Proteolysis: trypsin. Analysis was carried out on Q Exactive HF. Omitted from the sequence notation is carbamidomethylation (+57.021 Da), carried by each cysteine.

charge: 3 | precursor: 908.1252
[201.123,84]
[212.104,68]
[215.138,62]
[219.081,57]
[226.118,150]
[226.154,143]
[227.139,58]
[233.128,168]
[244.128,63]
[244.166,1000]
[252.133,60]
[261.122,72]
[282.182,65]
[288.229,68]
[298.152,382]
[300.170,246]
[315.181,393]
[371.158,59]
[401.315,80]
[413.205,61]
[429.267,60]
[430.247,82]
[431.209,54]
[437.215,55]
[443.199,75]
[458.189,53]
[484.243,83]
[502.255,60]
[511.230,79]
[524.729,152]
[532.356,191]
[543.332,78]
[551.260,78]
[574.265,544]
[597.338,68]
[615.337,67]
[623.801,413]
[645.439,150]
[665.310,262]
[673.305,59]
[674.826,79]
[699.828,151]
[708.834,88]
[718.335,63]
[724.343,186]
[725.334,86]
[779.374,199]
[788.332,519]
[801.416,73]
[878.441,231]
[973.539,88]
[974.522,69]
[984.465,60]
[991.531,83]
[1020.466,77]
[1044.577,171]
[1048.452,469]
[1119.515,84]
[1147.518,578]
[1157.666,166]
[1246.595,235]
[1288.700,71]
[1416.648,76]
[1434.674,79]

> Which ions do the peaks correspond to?
244.166: y2, 430.247: y3, 543.332: y4, 973.539: y8, 1044.577: y9, 1157.666: y10, 1288.700: y11, 673.305: b6, 788.332: b7, 443.199: b8++, 1048.452: b9, 524.729: b9++, 1147.518: b10, 574.265: b10++, 1246.595: b11, 623.801: b11++, 1434.674: b13, 226.154: y2-H2O, 227.139: y2-NH3, 724.343: b7-CH4SO, 665.310: b12-H2O++, 1416.648: b13-H2O, 708.834: b13-H2O++, 1020.466: a9, 201.123: internal VT, 215.138: internal TI, 219.081: internal SM, 233.128: internal PY-CO, 261.122: internal PY, 300.170: internal LW, 315.181: internal WK

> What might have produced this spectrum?
RPASNM(+15.99)DPYVVTSMIADTTILWKP
Match confidence: 0.99